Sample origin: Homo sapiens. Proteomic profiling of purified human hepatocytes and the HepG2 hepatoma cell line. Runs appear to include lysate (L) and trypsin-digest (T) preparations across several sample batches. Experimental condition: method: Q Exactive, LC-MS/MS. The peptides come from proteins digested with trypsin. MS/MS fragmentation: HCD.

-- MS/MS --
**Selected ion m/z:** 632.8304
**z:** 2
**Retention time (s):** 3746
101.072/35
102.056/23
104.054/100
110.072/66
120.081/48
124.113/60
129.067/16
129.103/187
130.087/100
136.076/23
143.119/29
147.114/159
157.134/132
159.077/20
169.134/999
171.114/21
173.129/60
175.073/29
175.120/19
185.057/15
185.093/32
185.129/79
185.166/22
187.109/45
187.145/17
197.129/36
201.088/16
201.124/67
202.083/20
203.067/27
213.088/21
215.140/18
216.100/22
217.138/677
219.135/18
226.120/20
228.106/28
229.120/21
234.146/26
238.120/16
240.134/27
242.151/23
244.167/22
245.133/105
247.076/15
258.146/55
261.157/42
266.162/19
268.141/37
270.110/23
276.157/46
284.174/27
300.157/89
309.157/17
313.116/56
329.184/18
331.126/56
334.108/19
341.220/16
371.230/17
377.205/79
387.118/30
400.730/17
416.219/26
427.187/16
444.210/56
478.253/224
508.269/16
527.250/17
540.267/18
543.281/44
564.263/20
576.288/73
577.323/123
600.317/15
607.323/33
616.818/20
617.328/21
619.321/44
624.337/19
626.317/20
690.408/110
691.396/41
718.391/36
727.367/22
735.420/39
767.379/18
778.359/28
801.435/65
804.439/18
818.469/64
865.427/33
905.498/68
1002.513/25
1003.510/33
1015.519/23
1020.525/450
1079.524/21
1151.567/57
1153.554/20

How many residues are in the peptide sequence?
11 amino acid residues.

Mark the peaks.
147.114 (y(1) +K), 276.157 (y(2) +E), 377.205 (y(3) +T), 478.253 (y(4) +T), 577.323 (y(5) +V), 690.408 (y(6) +L), 818.469 (y(7) +Q), 905.498 (y(8) +S), 1020.525 (y(9) +N(deam)), 1151.567 (y(10) +M), 576.288 (y(10)^2), 245.133 (b(2) +LM), 129.103 (y(1)-H2O), 130.087 (y(1)-NH3), 258.146 (y(2)-H2O), 801.435 (y(7)-NH3), 400.730 (y(7)-H2O^2), 1002.513 (y(9)-H2O), 217.138 (a(2)), 173.129 (VT-CO internal), 175.073 (N(deam)S-CO internal), 185.057 (N(deam)S-H2O internal), 201.124 (VT internal), 203.067 (N(deam)S internal), 216.100 (SQ internal), 242.151 (QL internal), 247.076 (MN(deam) internal), 313.116 (N(deam)SQ-H2O internal), 329.184 (SQL internal), 331.126 (N(deam)SQ internal), 334.108 (MN(deam)S internal), 341.220 (QLV internal), 444.210 (N(deam)SQL internal), 101.072 (immonium Q), 102.056 (immonium E), 104.054 (immonium M)

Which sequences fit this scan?
#1 LMN(deam)SQLVTTEK (confidence 99%)

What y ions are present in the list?
y1, y2, y3, y4, y5, y6, y7, y8, y9 and y10.

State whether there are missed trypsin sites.
Count: 0.